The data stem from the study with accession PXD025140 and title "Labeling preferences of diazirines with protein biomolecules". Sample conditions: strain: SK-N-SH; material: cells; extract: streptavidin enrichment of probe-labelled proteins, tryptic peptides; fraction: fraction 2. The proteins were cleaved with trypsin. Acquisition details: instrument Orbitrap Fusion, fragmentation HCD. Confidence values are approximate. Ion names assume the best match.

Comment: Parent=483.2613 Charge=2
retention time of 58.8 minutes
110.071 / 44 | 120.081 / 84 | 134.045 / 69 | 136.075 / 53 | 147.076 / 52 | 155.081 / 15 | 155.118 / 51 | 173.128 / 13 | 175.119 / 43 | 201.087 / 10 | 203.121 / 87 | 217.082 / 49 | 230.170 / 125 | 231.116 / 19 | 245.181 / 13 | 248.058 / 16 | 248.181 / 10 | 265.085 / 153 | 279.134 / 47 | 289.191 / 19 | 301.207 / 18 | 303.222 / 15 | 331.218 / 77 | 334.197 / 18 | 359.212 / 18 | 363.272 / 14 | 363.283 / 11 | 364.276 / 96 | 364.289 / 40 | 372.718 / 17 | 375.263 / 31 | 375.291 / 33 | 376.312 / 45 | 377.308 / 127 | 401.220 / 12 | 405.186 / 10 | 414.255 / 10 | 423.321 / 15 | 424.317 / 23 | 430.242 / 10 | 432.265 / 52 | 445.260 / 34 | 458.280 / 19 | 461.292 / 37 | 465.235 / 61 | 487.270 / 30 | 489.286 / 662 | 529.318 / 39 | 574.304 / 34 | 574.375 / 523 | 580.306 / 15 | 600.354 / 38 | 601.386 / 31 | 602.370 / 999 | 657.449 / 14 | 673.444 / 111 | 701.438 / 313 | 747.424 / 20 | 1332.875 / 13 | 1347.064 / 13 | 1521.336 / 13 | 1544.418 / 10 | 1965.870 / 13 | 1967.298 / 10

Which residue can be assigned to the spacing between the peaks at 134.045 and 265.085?
Taking the difference yields 131.040, in agreement with methionine (M), residue mass 131.040.

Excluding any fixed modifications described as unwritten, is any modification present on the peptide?
Yes. Modification list: a TMT 6/10/11-plex tag on the N-terminus.

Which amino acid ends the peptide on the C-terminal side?
D, aspartate.

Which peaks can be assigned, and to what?
134.045: y1 +D
265.085: y2 +M
331.218: b1 +(tmt)-T
432.265: b2 +T
489.286: b3 +G
602.370: b4 +I
701.438: b5 +V
414.255: b2-H2O
303.222: a1
461.292: a3
574.375: a4
673.444: a5
203.121: internal VM-CO
231.116: internal VM
401.220: internal GIVM
230.170: cleaved tag

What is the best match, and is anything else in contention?
(tmt)-TTGIVMD
Conf.: confident

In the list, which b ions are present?
b1, b2, b3, b4 and b5.

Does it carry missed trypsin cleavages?
No missed cleavages.

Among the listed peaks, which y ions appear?
y1 and y2.